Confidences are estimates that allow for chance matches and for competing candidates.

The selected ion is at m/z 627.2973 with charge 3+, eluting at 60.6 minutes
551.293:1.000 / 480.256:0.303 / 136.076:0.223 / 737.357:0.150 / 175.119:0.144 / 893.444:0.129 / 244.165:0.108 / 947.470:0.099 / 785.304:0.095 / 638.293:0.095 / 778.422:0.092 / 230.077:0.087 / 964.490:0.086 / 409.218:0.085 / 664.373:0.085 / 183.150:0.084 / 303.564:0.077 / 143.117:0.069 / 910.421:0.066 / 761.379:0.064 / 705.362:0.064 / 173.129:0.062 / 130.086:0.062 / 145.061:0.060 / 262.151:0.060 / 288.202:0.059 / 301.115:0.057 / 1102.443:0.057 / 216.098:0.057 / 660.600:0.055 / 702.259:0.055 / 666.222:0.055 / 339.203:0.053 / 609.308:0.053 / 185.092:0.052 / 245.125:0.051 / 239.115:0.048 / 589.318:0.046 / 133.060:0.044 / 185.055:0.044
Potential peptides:
1) SGANDQETLADNIAAFSR | 99%
Modified residues: none
Formula: C77H122N24O31
Intensity explained: 60%
Bond coverage: 12 of 17
Order not fixed by the main ion series: S1-G2, N4-E7, T8-L9
Labelled peaks:
551.293:1.000 y5 / 480.256:0.303 y4 / 136.076:0.223 ? / 737.357:0.150 ? / 175.119:0.144 y1 / 893.444:0.129 y8 / 244.165:0.108 ? / 947.470:0.099 y9-NH3 / 785.304:0.095 b8-H2O / 638.293:0.095 ? / 778.422:0.092 y7 / 230.077:0.087 ND internal / 964.490:0.086 y9 / 409.218:0.085 y3 / 664.373:0.085 y6 / 183.150:0.084 ? / 303.564:0.077 ? / 143.117:0.069 ? / 910.421:0.066 ? / 761.379:0.064 ? / 705.362:0.064 ? / 173.129:0.062 ? / 130.086:0.062 ? / 145.061:0.060 b2 / 262.151:0.060 y2 / 288.202:0.059 ? / 301.115:0.057 AND internal / 1102.443:0.057 ? / 216.098:0.057 b3 / 660.600:0.055 ? / 702.259:0.055 b7 / 666.222:0.055 ? / 339.203:0.053 ? / 609.308:0.053 ? / 185.092:0.052 ? / 245.125:0.051 y2-NH3 / 239.115:0.048 ? / 589.318:0.046 ? / 133.060:0.044 ? / 185.055:0.044 ?

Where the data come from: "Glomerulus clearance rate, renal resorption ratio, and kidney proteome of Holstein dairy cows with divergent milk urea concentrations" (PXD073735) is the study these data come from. The sample was sourced from Bos taurus. Protein digestion was performed with trypsin. Acquired on Q Exactive HF.